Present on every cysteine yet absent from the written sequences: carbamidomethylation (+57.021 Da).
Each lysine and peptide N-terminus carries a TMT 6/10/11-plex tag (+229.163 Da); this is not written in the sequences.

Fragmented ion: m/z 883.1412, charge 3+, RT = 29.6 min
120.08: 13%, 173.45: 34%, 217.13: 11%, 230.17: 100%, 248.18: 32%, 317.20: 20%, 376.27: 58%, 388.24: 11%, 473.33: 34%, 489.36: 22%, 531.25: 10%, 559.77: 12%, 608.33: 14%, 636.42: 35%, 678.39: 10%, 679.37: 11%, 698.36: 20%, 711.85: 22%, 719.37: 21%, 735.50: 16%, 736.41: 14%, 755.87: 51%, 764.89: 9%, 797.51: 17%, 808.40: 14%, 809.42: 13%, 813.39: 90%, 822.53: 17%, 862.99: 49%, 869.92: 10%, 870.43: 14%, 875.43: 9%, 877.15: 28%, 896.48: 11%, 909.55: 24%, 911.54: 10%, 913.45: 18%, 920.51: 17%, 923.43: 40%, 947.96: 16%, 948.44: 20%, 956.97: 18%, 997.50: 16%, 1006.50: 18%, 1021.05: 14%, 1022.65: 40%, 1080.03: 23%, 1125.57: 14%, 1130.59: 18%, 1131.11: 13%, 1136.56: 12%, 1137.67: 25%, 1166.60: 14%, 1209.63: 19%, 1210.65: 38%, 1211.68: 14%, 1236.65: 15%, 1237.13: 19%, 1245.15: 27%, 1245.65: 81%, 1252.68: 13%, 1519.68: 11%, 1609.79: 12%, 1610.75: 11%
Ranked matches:
#1 SAGYAEDKDDDLSSVFLK (0.99)
Chemical formula: C109[13C]12H190N23[15N]3O39; Calculated mass: 2646.3997 Da; Precursor error: +0.8 ppm; Cleavages seen: 15 of 17; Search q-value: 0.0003
Peaks accounted for:
376.27,y1
489.36,y2
636.42,y3
735.50,y4
822.53,y5
909.55,y6
1022.65,y7
1137.67,y8
1252.68,y9
862.99,y11++
920.51,y12++
1130.59,y16++
317.20,b1
388.24,b2
608.33,b4
679.37,b5
808.40,b6
923.43,b7
698.36,b9++
755.87,b10++
813.39,b11++
869.92,b12++
913.45,b13++
956.97,b14++
1006.50,b15++
1080.03,b16++
1136.56,b17++
947.96,b14-H2O++
948.44,b14-NH3++
997.50,b15-H2O++
877.15,parent-H2O+++
120.08,F immonium
230.17,tag ion
870.43,b12++ iso1

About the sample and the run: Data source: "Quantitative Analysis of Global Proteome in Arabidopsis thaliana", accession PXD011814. In terms of species, the sample is from Arabidopsis thaliana. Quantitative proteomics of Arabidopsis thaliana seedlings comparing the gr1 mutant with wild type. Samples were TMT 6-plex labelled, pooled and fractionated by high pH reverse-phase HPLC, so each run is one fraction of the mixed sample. The sample: material: seedling. The protease here was trypsin. Fragmentation was carried out by HCD, with Q Exactive as the instrument.